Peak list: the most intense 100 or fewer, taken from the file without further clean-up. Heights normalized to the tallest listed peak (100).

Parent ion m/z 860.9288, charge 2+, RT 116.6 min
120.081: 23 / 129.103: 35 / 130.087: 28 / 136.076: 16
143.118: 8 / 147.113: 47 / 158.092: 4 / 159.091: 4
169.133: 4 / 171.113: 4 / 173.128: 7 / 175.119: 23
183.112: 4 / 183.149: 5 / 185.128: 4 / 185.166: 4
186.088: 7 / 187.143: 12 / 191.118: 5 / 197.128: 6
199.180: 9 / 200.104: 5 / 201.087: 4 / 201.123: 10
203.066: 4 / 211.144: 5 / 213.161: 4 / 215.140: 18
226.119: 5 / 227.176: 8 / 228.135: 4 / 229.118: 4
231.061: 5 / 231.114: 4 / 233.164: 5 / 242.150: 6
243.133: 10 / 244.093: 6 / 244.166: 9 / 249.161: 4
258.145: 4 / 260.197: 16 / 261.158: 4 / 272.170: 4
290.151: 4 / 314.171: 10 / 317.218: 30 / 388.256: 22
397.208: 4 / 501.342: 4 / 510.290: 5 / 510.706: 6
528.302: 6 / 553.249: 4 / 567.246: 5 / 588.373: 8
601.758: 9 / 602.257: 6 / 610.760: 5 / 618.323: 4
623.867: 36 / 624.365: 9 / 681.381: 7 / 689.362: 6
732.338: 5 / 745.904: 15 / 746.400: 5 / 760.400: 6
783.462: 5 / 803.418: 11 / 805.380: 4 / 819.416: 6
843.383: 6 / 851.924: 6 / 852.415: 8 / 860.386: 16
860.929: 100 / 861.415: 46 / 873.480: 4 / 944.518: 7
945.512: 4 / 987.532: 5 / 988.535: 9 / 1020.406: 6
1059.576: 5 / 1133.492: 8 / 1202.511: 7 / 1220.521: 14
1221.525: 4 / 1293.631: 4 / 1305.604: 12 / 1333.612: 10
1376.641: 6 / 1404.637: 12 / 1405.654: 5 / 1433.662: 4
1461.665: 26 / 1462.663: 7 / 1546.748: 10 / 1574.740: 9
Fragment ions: imm. F = 120.081 | y1-H2O = 129.103 | y1-NH3 = 130.087 | int GL-CO = 143.118 | y1 = 147.113 | int GL = 171.113 | int LS-CO = 173.128 | int LS-H2O = 183.112 | int LA = 185.128 | int LS = 201.123 | a2 = 203.066 | b2 = 231.061 | int QL = 242.150 | y2 = 260.197 | y3 = 317.218 | y4 = 388.256 | y5 = 501.342 | b8++ = 510.706 | b9++ = 567.246 | y6 = 588.373 | b10-H2O++ = 601.758 | b10-H2O++ iso1 = 602.257 | b10++ = 610.760 | y11++ = 623.867 | y11++ iso1 = 624.365 | y12++ = 681.381 | y13++ = 745.904 | y13++ iso1 = 746.400 | y14++ = 803.418 | parent-H2O++ = 851.924 | parent-NH3++ = 852.415 | parent++ = 860.929 | b8 = 1020.406 | b9 = 1133.492 | b10-H2O = 1202.511 | b10 = 1220.521 | b10 iso1 = 1221.525 | a11 = 1305.604 | b11 = 1333.612 | a12 = 1376.641 | b12 = 1404.637 | a13 = 1433.662 | b13 = 1461.665 | b13 iso1 = 1462.663 | a14 = 1546.748 | b14 = 1574.740
Call: DDEDFRNQLSLAGLK (99%)
Modifications: none
Theoretical neutral mass: 1719.8428 Da
Mass error: +0.2 ppm
Explained intensity: 62%
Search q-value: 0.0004
Organism: Caenorhabditis elegans
Neutral mass: 1719.843 Da

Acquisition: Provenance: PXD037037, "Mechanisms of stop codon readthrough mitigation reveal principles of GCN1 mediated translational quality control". Organisms in this study: Caenorhabditis elegans and Homo sapiens. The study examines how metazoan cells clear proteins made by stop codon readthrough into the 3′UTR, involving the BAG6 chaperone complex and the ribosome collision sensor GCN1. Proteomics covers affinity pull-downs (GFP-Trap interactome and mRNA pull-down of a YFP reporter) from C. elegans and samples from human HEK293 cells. Cleavage enzyme: trypsin. Setup: Q Exactive HF, HCD.